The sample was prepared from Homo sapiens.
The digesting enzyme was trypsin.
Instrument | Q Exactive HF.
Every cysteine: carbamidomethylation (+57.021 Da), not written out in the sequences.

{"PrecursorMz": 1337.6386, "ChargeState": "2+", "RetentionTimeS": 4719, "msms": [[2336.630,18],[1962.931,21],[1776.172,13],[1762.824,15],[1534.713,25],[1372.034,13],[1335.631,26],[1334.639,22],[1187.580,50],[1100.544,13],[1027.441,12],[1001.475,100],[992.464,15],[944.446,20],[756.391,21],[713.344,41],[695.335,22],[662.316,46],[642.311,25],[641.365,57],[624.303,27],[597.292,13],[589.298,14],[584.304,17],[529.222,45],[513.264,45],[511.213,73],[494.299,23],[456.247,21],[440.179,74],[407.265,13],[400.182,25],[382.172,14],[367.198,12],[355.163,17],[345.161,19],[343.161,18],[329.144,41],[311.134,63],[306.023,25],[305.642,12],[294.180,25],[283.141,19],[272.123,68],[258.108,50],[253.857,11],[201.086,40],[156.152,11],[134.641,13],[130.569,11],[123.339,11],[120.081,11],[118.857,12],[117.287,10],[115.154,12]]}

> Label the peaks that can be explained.
120.081 imm(F); 201.086 int. AE; 258.108 b3; 272.123 int. AAE; 294.180 y2; 311.134 b4-H2O; 329.144 b4; 343.161 int. AAEA; 407.265 y3; 440.179 b5-H2O; 494.299 y4; 511.213 b6-H2O; 529.222 b6; 624.303 b7-H2O; 641.365 y5; 642.311 b7; 695.335 b8-H2O; 713.344 b8; 756.391 y6; 944.446 y8; 1001.475 y9; 1100.544 y10; 1187.580 y11; 1334.639 y12; 1335.631 y12 iso1; 1534.713 y14; 1762.824 y16

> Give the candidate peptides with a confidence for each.
1. EGAAEALAAGADIAEFSVGGMDFSLFK 0.98

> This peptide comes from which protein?
UDP-glucose:glycoprotein glucosyltransferase 1 (UGGT1, Q9NYU2), residues 836 to 862.

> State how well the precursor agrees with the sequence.
Using the theoretical m/z of 1337.6389, one obtains an error of -0.2 ppm.

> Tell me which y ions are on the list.
y2, y3, y4, y5, y6, y8, y9, y10, y11, y12, y14 and y16.